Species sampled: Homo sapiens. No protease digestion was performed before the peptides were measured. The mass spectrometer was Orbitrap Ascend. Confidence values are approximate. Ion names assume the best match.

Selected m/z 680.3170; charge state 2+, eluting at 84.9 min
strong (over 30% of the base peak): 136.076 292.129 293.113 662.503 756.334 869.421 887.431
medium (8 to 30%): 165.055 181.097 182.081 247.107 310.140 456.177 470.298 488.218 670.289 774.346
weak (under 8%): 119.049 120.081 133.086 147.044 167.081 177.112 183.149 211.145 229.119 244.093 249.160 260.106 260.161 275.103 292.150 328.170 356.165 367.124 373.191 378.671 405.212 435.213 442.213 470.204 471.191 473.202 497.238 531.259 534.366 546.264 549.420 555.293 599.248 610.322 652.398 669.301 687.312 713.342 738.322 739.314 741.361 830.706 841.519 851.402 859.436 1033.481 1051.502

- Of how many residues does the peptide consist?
  Length: 11 residues.

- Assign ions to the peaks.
  182.081 [y1], 310.140 [y2], 473.202 [y3], 260.106 [b2], 373.191 [b3], 488.218 [b4], 687.312 [b6], 774.346 [b7], 887.431 [b8], 292.129 [y2-H2O], 293.113 [y2-NH3], 456.177 [y3-NH3], 356.165 [b3-NH3], 470.204 [b4-H2O], 471.191 [b4-NH3], 599.248 [b5-NH3], 669.301 [b6-H2O], 670.289 [b6-NH3], 756.334 [b7-H2O], 869.421 [b8-H2O], 859.436 [a8], 229.119 [internal-ID], 244.093 [internal-DQ], 405.212 [internal-LYQ], 136.076 [immonium Y]

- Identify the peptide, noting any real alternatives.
  QMIDQASLYQY - 0.99

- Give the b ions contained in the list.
  b2, b3, b4, b6, b7 and b8.

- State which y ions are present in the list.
  y1, y2 and y3.

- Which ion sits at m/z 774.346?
  The annotation at m/z 774.346 is b7, which stands for the first 7 residues (QMIDQAS), charge 1+.

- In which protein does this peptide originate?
  NF-kappa-B inhibitor zeta (NFKBIZ, Q9BYH8), residues 279 to 289.